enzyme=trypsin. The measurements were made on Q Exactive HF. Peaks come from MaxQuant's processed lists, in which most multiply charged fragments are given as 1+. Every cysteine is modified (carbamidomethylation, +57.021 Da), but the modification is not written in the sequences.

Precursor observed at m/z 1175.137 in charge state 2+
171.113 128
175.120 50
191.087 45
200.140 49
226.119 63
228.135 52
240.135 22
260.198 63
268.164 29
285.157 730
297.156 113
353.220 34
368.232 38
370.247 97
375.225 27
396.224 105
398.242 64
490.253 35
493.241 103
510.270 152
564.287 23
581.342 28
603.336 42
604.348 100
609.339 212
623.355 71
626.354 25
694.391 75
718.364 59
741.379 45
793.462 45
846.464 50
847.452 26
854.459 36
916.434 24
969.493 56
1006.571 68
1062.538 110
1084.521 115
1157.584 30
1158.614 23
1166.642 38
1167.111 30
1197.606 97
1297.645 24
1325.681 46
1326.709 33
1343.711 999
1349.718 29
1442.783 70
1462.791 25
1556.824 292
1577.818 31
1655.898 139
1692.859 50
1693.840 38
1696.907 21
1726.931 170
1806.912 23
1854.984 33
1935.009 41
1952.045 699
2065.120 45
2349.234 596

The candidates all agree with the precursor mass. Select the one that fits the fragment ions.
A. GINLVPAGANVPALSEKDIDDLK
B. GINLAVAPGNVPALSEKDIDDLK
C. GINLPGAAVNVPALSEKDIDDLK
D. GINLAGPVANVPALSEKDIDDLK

Candidate C, GINLPGAAVNVPALSEKDIDDLK. For the b and y ions, the match counts are 17 for A, 17 for B, 22 for C and 19 for D.

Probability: 99%
Fragment annotation: b2 = 171.113 | int IN-CO = 200.140 | int PGA = 226.119 | int IN = 228.135 | y2 = 260.198 | b3 = 285.157 | int PGAA = 297.156 | a4 = 370.247 | y3 = 375.225 | int PGAAV = 396.224 | b4 = 398.242 | y4 = 490.253 | int PGAAVN = 510.270 | y5 = 603.336 | b7 = 623.355 | int PALSEK = 626.354 | b8 = 694.391 | y6 = 718.364 | b9 = 793.462 | y7 = 846.464 | b11 = 1006.571 | y9 = 1062.538 | y12 = 1343.711 | y13 = 1442.783 | y14 = 1556.824 | y15 = 1655.898 | y16 = 1726.931 | y18 = 1854.984 | y19-NH3 = 1935.009 | y19 = 1952.045 | y20 = 2065.120